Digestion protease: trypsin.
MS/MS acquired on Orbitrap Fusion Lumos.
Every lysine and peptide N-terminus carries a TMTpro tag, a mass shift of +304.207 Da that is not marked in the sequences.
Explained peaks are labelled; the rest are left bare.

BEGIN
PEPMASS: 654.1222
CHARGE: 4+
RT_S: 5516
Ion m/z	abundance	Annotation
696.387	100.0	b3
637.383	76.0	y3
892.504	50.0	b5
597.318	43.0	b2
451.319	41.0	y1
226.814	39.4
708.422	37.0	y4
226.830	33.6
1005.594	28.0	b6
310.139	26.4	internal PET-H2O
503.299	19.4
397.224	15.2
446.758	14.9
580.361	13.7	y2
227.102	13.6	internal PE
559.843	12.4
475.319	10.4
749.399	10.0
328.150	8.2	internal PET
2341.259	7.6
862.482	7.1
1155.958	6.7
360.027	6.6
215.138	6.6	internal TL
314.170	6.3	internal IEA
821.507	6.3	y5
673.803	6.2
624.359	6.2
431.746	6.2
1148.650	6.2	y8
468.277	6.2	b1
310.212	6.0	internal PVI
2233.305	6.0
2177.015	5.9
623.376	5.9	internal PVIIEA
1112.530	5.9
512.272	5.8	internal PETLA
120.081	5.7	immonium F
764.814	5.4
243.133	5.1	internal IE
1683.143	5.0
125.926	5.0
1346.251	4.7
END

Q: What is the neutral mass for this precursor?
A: Taking the proton mass 1.00728 off the m/z and then multiplying by 4 gives 2612.460 Da.

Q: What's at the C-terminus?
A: Residue: lysine (K).

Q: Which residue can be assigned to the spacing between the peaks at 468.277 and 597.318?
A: Delta = 129.041; match: glutamate (E) (residue mass 129.043).

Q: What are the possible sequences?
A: YEVPVIIEAFPETLAGEK (prob. 99%)